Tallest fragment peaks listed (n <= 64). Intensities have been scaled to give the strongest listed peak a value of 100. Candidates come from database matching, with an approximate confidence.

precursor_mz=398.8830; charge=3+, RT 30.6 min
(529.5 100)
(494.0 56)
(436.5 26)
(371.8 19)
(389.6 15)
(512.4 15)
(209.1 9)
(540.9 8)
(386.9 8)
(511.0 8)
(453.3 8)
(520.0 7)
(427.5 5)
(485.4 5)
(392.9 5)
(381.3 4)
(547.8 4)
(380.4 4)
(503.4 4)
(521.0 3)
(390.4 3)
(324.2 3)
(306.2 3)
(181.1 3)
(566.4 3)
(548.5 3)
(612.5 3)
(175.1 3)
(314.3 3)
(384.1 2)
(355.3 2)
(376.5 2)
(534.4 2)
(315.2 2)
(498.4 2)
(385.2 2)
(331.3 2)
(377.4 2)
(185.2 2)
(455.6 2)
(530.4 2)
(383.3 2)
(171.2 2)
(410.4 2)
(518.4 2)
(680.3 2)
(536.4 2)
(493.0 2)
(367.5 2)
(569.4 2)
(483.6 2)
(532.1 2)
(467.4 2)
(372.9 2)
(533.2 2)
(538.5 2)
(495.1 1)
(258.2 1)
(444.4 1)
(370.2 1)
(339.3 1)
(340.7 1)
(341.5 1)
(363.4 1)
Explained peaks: 175.1 y1 +R | 331.3 y2 +R | 371.8 y6++ | 436.5 y7++ +E | 494.0 y8++ +D | 529.5 y9++ +A | 209.1 b2 +HA | 324.2 b3 +D | 453.3 b4 +E | 566.4 b5 +L | 511.0 b9++ | 181.1 a2
Likeliest peptide: HADELNAIRR
Match confidence: 99%
Competing matches: n/a
Modified residues: none; Chemical formula: C49H83N19O16; Monoisotopic mass: 1193.6265 Da; Explained intensity: 59%; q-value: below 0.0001; Protein match: Transcriptional repressor NrdR (nrdR, A6QHL9); Position in protein: 18-27; Measured neutral mass: 1193.627 Da; Order taken from the database: N6-I8

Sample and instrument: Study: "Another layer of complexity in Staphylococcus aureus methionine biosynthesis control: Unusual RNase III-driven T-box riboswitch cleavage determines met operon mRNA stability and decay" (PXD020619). Source species: Staphylococcus aureus subsp. aureus str. Newman. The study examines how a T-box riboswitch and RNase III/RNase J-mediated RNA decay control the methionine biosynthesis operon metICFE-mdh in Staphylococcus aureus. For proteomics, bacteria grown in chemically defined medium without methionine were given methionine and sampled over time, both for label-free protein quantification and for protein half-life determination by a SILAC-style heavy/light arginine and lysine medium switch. Proteolysis was carried out with trypsin. Fragment ions were generated by CID. Expect fragment mass errors of up to 0.5 m/z.